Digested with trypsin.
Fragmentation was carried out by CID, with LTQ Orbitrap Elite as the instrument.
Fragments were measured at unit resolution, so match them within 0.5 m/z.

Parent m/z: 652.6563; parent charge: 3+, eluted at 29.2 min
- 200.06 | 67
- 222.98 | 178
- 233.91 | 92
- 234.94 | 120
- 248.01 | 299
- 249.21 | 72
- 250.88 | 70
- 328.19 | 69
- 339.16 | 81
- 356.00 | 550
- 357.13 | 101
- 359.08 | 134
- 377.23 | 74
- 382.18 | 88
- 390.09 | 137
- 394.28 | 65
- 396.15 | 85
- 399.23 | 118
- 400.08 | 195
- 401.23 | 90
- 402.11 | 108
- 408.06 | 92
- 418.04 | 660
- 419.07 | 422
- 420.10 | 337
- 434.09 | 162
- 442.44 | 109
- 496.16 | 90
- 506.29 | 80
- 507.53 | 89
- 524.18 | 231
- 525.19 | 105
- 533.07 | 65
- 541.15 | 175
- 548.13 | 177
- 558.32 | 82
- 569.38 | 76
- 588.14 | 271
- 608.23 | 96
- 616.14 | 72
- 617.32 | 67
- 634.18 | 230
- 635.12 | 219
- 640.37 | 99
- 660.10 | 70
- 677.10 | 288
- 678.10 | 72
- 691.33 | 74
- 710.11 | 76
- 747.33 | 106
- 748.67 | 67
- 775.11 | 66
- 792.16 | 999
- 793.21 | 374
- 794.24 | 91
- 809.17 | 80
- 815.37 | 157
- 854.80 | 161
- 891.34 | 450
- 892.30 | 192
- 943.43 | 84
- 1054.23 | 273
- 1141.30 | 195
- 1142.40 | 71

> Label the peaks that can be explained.
248.01 (y2), 377.23 (y3), 434.09 (y4), 548.13 (y5), 677.10 (y6), 792.16 (y7), 891.34 (y8), 1054.23 (y9), 1141.30 (y10), 943.43 (y16²⁺), 200.06 (b2), 356.00 (b3), 524.18 (b5), 815.37 (b7), 408.06 (b7²⁺), 533.07 (b9²⁺), 640.37 (b11²⁺), 854.80 (b15²⁺), 359.08 (y3-H2O), 660.10 (y6-NH3), 775.11 (y7-NH3), 634.18 (b6-H2O), 328.19 (a3), 339.16 (y6²⁺ or b3-NH3), 357.13 (b3+i), 525.19 (b5+i), 678.10 (y6+i), 793.21 (y7+i), 892.30 (y8+i), 1142.40 (y10+i)

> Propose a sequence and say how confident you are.
AQRPAKYSYVDENGETK
Chance of being right: 0.99

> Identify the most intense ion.
m/z 792.16 is assigned as y7, that is, the last 7 residues (DENGETK), charge 1+.

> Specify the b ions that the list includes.
b2, b3, b5, b7, b9, b11 and b15.